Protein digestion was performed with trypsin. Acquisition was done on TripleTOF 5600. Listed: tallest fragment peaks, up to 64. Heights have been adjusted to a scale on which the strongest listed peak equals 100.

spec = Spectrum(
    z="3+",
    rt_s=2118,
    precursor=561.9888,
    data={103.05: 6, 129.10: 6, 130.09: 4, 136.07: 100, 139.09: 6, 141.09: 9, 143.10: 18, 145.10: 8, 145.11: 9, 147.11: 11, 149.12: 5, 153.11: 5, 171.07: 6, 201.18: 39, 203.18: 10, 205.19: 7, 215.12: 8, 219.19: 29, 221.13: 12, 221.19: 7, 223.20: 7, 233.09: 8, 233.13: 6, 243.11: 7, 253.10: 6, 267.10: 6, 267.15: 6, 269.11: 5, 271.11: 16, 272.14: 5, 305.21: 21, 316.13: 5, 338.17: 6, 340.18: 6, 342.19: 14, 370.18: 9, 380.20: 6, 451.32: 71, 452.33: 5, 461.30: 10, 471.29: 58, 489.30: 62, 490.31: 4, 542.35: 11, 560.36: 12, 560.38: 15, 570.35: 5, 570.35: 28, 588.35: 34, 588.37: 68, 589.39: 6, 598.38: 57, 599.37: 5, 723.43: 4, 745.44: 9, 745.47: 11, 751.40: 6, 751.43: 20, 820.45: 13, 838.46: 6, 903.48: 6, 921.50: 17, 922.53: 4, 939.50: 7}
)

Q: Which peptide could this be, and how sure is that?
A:
  (+304.21)-PSVYSTFFK(+304.21), high

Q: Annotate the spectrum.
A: 136.07: Imm-Y; 451.32: y(1); 588.37: b(3); 489.30: b(2); 471.29: b(2)-18; 598.38: y(2); 570.35: b(3)-18; 305.21: cleaved tag; 751.43: b(4); 921.50: b(6)-18; 560.38: a(3); 820.45: b(5)-18; 461.30: a(2); 939.50: b(6); 838.46: b(5); 723.43: a(4)

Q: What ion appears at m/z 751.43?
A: The peak at m/z 751.43 belongs to b(4), i.e. the first 4 residues (PSVY), charge 1+.

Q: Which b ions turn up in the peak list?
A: b2, b3, b4, b5 and b6.

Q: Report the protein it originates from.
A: Osmotin-like protein (Ahy_A03g016759, A0A445E480), residues 217 to 225 (shared; other genes: 1).